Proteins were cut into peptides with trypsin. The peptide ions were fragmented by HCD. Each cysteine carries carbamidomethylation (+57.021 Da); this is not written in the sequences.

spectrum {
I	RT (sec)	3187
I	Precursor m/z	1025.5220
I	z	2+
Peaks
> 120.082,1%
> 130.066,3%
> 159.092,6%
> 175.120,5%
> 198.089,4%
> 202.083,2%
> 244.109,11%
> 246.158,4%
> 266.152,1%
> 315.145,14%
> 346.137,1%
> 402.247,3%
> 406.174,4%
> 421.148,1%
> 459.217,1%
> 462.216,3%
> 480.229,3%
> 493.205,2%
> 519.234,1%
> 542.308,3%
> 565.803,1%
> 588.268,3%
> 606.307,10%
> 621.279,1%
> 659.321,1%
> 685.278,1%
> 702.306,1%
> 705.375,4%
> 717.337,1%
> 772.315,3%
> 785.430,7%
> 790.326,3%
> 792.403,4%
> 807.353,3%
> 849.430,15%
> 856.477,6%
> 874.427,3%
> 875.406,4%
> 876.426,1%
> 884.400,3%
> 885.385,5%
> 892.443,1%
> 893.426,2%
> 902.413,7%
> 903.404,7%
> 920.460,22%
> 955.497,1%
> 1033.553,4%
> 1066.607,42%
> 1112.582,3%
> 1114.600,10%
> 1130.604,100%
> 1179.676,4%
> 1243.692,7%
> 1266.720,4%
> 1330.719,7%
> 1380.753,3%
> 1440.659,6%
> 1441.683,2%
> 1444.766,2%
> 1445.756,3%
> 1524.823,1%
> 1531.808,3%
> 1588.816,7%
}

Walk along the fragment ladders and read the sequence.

The 2+ precursor ion, m/z 1025.5220, has neutral mass 2049.029 Da.

y ladder as read from the C-terminus, with water plus a proton (19.018) as the base:
y1 175.120: +156.102 = R
y2 246.158: +71.038 = A
y? 402.247: +156.089 = a mass that would fit R, or G + V
y? 606.307: +204.060 = a mass that would fit G + M(+15.99)
y? 705.375: +99.068 = V
y? 792.403: +87.028 = S
y? 849.430: +57.027 = G
y? 920.460: +71.030 = A
y? 1033.553: +113.093 = L/I
y? 1130.604: +97.051 = P
y? 1243.692: +113.088 = L/I
y? 1330.719: +87.027 = S
y? 1444.766: +114.047 = N
y? 1531.808: +87.042 = S
y? 1588.816: +57.008 = G
From the last y ion up to MH+: 461.22 = a stretch of undetermined residues

With a proton (1.007) as the starting point, the b ladder from the N-terminus reads:
b2 244.109: +243.102 = a mass that would fit D + Q, or E + N, or G + W
b3 315.145: +71.036 = A
b4 462.216: +147.071 = F
b5 519.234: +57.018 = G
b? 807.353: +288.119 = a mass that would fit C(+57.02) + K

These steps get as far as [gap 243.102]AFGSNSLPLAGSV[gap 204.060][gap 156.089]AR, leaving the gaps open. L stands for leucine or isoleucine, which have the same mass.

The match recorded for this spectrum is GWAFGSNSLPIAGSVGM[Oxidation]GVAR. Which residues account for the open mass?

243.102 = GW (calculated 243.101)
204.060 = GM[Oxidation] (calculated 204.057)
156.089 = GV (calculated 156.090)
Peptide mass: 2049.010 Da (calculated).

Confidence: 0.99
Peak assignments:
y12	1130.60
y12-CH4SO	1066.61
y10	920.46
y9	849.43
b3	315.15
b2	244.11
y6	606.31
y13	1243.69
b9-NH3	903.40
y14	1330.72
y17	1588.82
y9-CH4SO	785.43
b9-H2O	902.41
Imm-W	159.09
y1	175.12
y2	246.16
y7	705.38
y8	792.40
y14-CH4SO	1266.72
y11	1033.55
int FGSN	406.17
b8	807.35
y4	402.25
y6-CH4SO	542.31
b8-NH3	790.33
y16	1531.81
b4	462.22
y12-H2O	1112.58
y15	1444.77
int SN	202.08
b5	519.23
y17-CH4SO	1524.82
Imm-F	120.08
b7-H2O	702.31
y12^2	565.80
int GSNS	346.14